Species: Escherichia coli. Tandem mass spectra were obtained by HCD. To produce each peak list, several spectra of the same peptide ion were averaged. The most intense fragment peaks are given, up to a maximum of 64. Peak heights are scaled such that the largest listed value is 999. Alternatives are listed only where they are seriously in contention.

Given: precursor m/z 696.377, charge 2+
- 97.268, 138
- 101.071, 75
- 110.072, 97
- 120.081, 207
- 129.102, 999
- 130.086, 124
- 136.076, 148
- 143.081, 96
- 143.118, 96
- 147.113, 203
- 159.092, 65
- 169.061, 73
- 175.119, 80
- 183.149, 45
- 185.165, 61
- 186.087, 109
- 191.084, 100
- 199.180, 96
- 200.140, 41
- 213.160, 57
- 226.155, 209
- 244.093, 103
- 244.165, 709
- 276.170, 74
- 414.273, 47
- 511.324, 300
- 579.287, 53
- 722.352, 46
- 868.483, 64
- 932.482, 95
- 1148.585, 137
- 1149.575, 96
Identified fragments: 147.113: y1 +K | 244.165: y2 +P | 414.273: y4 +GL | 511.324: y5 +P | 276.170: b2 +KF | 1148.585: b10 | 129.102: y1-H2O | 130.086: y1-NH3 | 226.155: y2-H2O | 101.071: immonium Q | 120.081: immonium F | 136.076: immonium Y | 159.092: immonium W | 1149.575: b10 isotope
Proposed sequence: KFAGYWQPGLPK (confidence 90%)
Calculated mass: 1390.7398 Da | Explained intensity: 70% | Organism: Escherichia coli